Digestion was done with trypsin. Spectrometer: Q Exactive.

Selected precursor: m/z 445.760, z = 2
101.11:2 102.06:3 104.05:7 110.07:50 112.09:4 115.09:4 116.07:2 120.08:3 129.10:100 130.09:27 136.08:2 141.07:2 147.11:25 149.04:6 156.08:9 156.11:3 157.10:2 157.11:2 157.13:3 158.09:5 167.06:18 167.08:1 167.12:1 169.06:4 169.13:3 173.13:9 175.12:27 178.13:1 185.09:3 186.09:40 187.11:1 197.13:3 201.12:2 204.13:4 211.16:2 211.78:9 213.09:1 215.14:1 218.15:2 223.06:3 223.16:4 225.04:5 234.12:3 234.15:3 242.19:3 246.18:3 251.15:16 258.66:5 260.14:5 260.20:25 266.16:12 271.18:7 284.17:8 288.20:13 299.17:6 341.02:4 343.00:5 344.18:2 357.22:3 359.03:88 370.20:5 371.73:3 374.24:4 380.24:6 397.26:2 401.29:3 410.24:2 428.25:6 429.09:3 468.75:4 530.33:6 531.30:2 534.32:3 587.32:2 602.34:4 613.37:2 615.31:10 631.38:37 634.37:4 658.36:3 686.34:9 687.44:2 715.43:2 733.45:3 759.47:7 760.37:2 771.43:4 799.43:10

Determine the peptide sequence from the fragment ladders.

The uncharged mass of the precursor at m/z 445.760 (2+) is 889.505 Da.

y series, reading in from the C-terminus, initial value water plus a proton (19.018):
y1 175.12: +156.10 = R
y2 288.20: +113.08 = L/I
y3 401.29: +113.09 = L/I
y4 530.33: +129.04 = E
y5 631.38: +101.05 = T
y6 759.47: +128.09 = K
MH+ - last y ion: 131.04 = M

The peptide matched here is MKTELIR; its mass is calculated as 889.506 Da. Caveat: nothing in these steps tells L from I.

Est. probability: 99%
Matched peaks: 175.12: y1, 288.20: y2, 401.29: y3, 530.33: y4, 631.38: y5, 759.47: y6, 380.24: y6++, 260.14: b2, 157.11: y1-H2O, 158.09: y1-NH3, 271.18: y2-NH3, 613.37: y5-H2O, 371.73: y6-NH3++, 101.11: imm. K, 102.06: imm. E, 104.05: imm. M, 112.09: imm. R-NH3